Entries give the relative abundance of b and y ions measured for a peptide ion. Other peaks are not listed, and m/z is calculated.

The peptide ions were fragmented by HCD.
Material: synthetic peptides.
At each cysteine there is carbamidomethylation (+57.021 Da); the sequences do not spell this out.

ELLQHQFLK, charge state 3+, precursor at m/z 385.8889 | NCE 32
147.113	100	y1
243.134	3	b2
260.197	37	y2
336.695	45	y5++
400.724	6	y6++
407.265	42	y3
457.266	22	y7++
513.808	2	y8++
535.324	38	y4
672.383	62	y5
749.394	1	b6
800.441	9	y6
913.525	1	y7

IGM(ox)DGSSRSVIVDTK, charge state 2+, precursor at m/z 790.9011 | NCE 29
147.113	14	y1
171.113	1	b2
248.160	100	y2
363.187	30	y3
433.175	7	b4
462.256	18	y4
503.735	2	b10++
560.277	7	b11++
574.817	17	y11++
667.324	10	b13++
705.848	3	y13++
717.848	2	b14++
734.359	6	y14++
1006.462	9	b10
1119.546	13	b11
1148.627	6	y11
1218.615	14	b12
1263.654	3	y12
1333.642	38	b13
1434.689	2	b14

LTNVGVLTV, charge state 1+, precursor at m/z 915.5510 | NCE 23
215.139	2	b2
219.134	4	y2
329.182	11	b3
332.218	3	y3
428.250	23	b4
431.286	2	y4
485.272	17	b5
488.308	10	y5
584.340	100	b6
587.376	16	y6
697.424	78	b7
701.419	12	y7
798.472	42	b8
802.467	1	y8

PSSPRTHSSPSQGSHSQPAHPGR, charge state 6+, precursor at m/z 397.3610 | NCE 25
165.100	29	y3++
175.119	10	y1
185.092	15	b2
232.140	9	y2
233.630	8	y4++
255.133	14	b7+++
284.144	19	b8+++
313.154	27	b9+++
317.675	23	y6++
329.193	100	y3
329.502	7	y9+++
377.520	11	y11+++
382.196	36	b7++
417.202	10	b12+++
420.206	6	y12+++
425.220	6	y8++
425.712	27	b8++
449.217	27	y13+++
466.252	23	y4
469.228	37	b9++
481.568	71	y14+++
493.749	9	y9++
510.906	6	b15+++
537.289	7	y5
565.776	13	y11++
582.603	13	b17+++
629.805	5	y12++
634.342	32	y6
673.321	17	y13++

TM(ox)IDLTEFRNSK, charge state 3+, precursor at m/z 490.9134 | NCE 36
147.113	36	y1
249.090	46	b2
326.182	30	y5++
390.704	7	y6++
441.227	35	y7++
497.769	27	y8++
555.283	33	y9++
611.825	19	y10++
651.357	75	y5
780.400	66	y6
881.448	100	y7
994.532	40	y8
1109.559	45	y9

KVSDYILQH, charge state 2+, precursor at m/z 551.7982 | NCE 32
156.077	100	y1
228.171	4	b2
284.135	11	y2
397.219	14	y3
510.303	3	y4
593.293	4	b5
706.377	7	b6
875.426	21	y7
947.520	6	b8
974.494	8	y8

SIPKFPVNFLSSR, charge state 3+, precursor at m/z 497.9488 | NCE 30
175.119	9	y1
201.123	36	b2
262.151	5	y2
305.171	4	y5++
349.183	45	y3
362.193	2	y6++
460.253	10	y8++
462.267	41	y4
533.788	25	y9++
573.340	7	b5
597.835	12	y10++
609.336	24	y5
646.362	56	y11++
723.378	27	y6
822.447	4	y7
883.504	3	b8
919.500	100	y8
1066.568	50	y9

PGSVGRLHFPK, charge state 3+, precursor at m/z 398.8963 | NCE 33
147.113	26	y1
155.081	13	b2
242.114	5	b3
244.166	100	y2
277.656	2	b6++
391.234	15	y3
402.727	44	b8++
476.262	9	b9++
477.288	5	y8++
520.804	8	y9++
528.293	2	y4
549.314	41	y10++
554.305	5	b6
641.377	2	y5
667.389	5	b7
804.448	14	b8
951.516	2	b9

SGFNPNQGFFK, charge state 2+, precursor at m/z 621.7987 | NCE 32
145.061	4	b2
147.113	10	y1
292.129	22	b3
294.181	13	y2
406.172	9	b4
419.216	20	y7++
441.250	4	y3
476.238	4	y8++
498.271	13	y4
503.225	1	b5
617.268	1	b6
626.330	9	y5
740.373	11	y6
745.326	1	b7
837.425	100	y7
951.468	21	y8
1098.537	1	y9
1155.558	1	y10